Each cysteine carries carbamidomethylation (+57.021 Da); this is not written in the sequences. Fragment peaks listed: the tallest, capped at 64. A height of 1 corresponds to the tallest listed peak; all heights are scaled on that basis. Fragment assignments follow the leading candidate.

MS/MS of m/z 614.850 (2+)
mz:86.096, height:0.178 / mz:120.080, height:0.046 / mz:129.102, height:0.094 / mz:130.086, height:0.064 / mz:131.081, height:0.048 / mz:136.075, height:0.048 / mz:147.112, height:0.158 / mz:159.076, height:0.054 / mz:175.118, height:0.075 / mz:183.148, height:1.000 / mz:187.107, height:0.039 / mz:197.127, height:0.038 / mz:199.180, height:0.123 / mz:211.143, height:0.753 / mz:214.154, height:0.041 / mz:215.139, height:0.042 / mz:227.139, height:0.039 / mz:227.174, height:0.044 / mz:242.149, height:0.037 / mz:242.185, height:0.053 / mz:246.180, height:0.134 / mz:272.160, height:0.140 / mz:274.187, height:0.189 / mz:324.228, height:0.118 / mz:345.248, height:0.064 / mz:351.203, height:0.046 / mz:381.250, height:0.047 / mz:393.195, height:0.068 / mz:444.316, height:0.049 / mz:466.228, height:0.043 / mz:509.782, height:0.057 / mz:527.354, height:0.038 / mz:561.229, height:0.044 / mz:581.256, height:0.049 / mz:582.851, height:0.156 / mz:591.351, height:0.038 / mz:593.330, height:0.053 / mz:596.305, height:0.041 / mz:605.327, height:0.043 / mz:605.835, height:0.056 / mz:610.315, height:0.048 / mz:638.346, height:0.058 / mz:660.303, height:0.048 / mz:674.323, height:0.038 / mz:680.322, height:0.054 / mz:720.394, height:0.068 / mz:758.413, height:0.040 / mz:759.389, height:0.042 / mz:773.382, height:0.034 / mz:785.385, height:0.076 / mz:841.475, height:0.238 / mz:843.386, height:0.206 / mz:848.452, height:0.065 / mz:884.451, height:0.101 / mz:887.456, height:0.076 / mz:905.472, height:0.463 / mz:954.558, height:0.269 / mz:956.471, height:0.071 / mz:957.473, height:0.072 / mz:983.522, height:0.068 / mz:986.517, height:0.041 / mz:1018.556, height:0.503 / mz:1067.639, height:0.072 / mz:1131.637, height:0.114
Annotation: [(147.112, "y1 +K"), (246.180, "y2 +V"), (345.248, "y3 +V"), (444.316, "y4 +V"), (591.351, "y5 +M(ox)"), (720.394, "y6 +E"), (848.452, "y7 +Q"), (905.472, "y8 +G"), (1018.556, "y9 +L"), (509.782, "y9 2+"), (1131.637, "y10 +L"), (211.143, "b2 +PL"), (324.228, "b3 +L"), (381.250, "b4 +G"), (638.346, "b6 +QE"), (785.385, "b7 +M(ox)"), (884.451, "b8 +V"), (983.522, "b9 +V"), (129.102, "y1-H2O"), (130.086, "y1-NH3"), (527.354, "y5-CH4SO"), (841.475, "y8-CH4SO"), (887.456, "y8-H2O"), (954.558, "y9-CH4SO"), (1067.639, "y10-CH4SO"), (183.148, "a2"), (582.851, "parent-CH4SO 2+"), (199.180, "internal LL-CO"), (227.174, "internal LL"), (86.096, "immonium L/I")]
Proposed peptides:
#1 PLLGQEM(ox)VVVK (0.99)
Mods: oxidation on M7; Formula: C55H97N13O16S; Calculated mass: 1227.6897 Da; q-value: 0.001; Protein: S-layer protein (slp, Q6M088); Location: 252-262; Species: Methanococcus maripaludis; Neutral mass: 1227.685 Da; Order taken from the database: none

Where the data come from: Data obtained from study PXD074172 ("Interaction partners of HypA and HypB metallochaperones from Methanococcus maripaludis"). Organism(s): Methanococcus maripaludis. Sample conditions: material: Strep-Tactin affinity-purified protein complexes. Protease for the digest: trypsin. The spectra were recorded on Orbitrap Fusion Lumos.